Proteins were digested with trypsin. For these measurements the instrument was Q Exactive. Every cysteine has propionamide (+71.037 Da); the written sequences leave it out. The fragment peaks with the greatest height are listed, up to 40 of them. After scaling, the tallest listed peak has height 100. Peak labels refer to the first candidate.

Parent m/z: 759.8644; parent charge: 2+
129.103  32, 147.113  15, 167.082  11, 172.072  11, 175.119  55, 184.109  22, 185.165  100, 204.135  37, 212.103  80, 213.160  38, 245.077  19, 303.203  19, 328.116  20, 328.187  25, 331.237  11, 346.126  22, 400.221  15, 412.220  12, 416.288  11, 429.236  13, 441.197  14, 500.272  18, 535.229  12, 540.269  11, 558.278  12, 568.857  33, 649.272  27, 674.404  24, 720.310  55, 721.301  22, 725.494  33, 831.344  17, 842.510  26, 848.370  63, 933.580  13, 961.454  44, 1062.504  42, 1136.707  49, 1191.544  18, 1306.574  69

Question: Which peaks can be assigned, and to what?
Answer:
* 175.12 = y1
* 185.17 = a2
* 213.16 = b2
* 245.08 = int DE
* 328.12 = int DET-H2O
* 328.19 = b3
* 346.13 = int DET
* 535.23 = y4
* 540.27 = b5-H2O
* 558.28 = b5
* 649.27 = y5
* 720.31 = y6
* 831.34 = y7-NH3
* 848.37 = y7
* 961.45 = y8
* 1062.50 = y9
* 1191.54 = y10
* 1306.57 = y11

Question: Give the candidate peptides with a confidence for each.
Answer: {"IVDETLQANNMDR": "very high, 99%"}
Another precursor seems to contribute: GNPNPDAKPIVLVGK, 2+, precursor 759.94. Ions: y1 147.11, b2 172.07, y2 204.14, y3 303.20, y4 416.29, y7 725.49, y11 1136.71